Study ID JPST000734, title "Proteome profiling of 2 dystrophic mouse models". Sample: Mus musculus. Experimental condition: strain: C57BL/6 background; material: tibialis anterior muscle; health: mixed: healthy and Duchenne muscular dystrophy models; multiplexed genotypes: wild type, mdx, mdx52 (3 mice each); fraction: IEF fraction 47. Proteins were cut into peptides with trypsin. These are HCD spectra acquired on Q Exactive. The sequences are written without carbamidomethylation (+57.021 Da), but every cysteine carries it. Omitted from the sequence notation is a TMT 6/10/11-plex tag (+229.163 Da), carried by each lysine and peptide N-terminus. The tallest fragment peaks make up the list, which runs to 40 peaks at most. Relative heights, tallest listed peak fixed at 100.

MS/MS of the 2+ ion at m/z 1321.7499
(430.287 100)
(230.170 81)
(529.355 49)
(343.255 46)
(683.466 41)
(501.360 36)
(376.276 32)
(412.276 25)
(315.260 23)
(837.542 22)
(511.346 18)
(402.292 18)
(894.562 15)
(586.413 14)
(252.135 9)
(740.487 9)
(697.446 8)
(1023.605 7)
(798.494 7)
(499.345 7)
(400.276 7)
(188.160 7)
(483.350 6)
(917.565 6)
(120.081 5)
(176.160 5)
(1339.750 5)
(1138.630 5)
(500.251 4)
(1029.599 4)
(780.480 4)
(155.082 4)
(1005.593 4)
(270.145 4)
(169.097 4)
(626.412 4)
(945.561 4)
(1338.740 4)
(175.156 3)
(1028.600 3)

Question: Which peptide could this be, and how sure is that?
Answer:
* LSVPATFM[Oxidation]LVSLDEGPGPPIK - 0.99

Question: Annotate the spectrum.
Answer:
120.081	immonium F
155.082	int GP
169.097	int PA
230.170	tag ion
252.135	int PGP
270.145	int PAT
315.260	a1
343.255	b1
376.276	y1
402.292	a2
412.276	b2-H2O
430.287	b2
501.360	a3
511.346	b3-H2O
529.355	b3
586.413	y3
626.412	b4
683.466	y4
697.446	b5
740.487	y5
780.480	b6-H2O
798.494	b6
837.542	y6
894.562	y7
917.565	a7
945.561	b7
1005.593	y8-H2O
1023.605	y8
1028.600	b8-CH4SO
1029.599	b8-CH4SO M+1
1138.630	y9
1338.740	y11
1339.750	y11 M+1

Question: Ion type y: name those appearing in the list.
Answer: y1, y3, y4, y5, y6, y7, y8, y9 and y11.

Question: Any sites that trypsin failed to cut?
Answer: None.

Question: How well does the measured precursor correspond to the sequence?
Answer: Computed m/z 1321.7476, giving +1.7 ppm error.

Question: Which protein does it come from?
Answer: Ubiquitin carboxyl-terminal hydrolase 9X (Usp9x, P70398), residues 2199 to 2219.